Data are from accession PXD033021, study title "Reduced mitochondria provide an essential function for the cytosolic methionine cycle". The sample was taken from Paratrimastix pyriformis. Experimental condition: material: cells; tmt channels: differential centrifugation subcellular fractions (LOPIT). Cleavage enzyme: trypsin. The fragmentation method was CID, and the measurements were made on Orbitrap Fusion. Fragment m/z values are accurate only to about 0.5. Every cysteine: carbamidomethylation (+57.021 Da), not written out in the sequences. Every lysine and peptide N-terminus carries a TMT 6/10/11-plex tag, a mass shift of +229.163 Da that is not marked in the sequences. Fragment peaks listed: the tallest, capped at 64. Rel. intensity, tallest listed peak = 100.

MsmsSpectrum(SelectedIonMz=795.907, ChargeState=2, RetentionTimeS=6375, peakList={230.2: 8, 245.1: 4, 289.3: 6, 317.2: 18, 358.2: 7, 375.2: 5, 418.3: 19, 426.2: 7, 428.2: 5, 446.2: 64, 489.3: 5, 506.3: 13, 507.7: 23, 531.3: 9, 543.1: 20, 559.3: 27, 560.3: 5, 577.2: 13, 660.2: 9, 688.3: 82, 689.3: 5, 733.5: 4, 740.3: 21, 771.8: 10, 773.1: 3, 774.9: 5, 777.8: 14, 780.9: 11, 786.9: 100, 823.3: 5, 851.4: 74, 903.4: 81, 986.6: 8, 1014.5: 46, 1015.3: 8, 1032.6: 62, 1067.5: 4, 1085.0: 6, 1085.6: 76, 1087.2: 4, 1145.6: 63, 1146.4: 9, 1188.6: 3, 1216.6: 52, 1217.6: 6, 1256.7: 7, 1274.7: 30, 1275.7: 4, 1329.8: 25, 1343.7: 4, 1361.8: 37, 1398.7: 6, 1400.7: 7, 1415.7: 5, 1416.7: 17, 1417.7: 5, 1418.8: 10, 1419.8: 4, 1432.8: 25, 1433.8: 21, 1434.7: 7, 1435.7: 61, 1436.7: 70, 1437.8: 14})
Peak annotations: y3 +LSR = 375.2 | y4 +M = 506.3 | y5 +A = 577.2 | y6 +Y = 740.3 | y7 +Y = 903.4 | y8 +E = 1032.6 | y9 +I = 1145.6 | y10 +E = 1274.7 | b1 +S = 317.2 | b2 +E = 446.2 | b3 +I = 559.3 | b4 +E = 688.3 | b5 +Y = 851.4 | b6 +Y = 1014.5 | b7 +A = 1085.6 | b8 +M = 1216.6 | b9 +L = 1329.8 | b10 +S = 1416.7 | y2-NH3 = 245.1 | y3-NH3 = 358.2 | y4-NH3 = 489.3 | y8-H2O++ = 507.7 | y10-H2O = 1256.7 | b2-H2O = 428.2 | b7-H2O = 1067.5 | b10-H2O = 1398.7 | a1 = 289.3 | a2 = 418.3 | a3 = 531.3 | a8 = 1188.6 | precursor-H2O++ = 786.9 | b4 isotope = 689.3 | b6 isotope = 1015.3 | y9 isotope = 1146.4 | b8 isotope = 1217.6 | y10 isotope = 1275.7 | b10 isotope = 1417.7
Proposed sequence: SEIEYYAMLSR 99%
Elemental formula: C68[13C]4H112N15[15N]O22S
Calculated monoisotopic mass: 1589.7962 Da
Matched intensity: 72%
Source protein: 60S ribosomal protein L30 (PAPYR_9459, A0ABQ8UCE6)
Species: Paratrimastix pyriformis
Order taken from the database: none